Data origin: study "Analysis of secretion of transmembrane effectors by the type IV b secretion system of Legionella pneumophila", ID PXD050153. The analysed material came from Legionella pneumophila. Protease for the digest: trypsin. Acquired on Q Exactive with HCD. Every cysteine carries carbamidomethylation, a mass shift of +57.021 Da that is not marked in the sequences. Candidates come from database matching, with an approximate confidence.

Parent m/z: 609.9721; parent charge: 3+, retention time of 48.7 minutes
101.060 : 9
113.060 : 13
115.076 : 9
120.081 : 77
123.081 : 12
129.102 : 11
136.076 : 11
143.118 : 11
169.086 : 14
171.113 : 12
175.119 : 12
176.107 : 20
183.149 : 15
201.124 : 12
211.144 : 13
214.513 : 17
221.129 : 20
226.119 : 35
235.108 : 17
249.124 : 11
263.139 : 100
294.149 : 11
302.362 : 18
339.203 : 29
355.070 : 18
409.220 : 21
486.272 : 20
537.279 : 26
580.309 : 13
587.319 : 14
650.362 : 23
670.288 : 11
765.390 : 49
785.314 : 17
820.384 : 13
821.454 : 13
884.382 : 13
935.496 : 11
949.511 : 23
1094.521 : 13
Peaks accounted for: [(120.081, "immonium F"), (129.102, "y1-H2O"), (221.129, "a2"), (249.124, "b2"), (294.149, "y2"), (339.203, "internal PQI"), (486.272, "internal PQIF"), (587.319, "b5"), (670.288, "y5"), (785.314, "y6"), (820.384, "y7-CH4SO"), (884.382, "y7"), (1094.521, "y9")]
Top hit: FTPQIFPIVDNFDM(ox)K (0.98)
Modifications: oxidation on M14 | Formula: C86H126N18O24S | Theoretical neutral mass: 1826.8913 Da | Precursor mass error: +1.7 ppm | Matched intensity: 32% | Cleavages seen: 7 of 14 | Peptide ends: one end was not made by the enzyme | Residues whose order the peaks leave open: F1-T2, P3-I5, P7-I8, N11-D13, M14-K15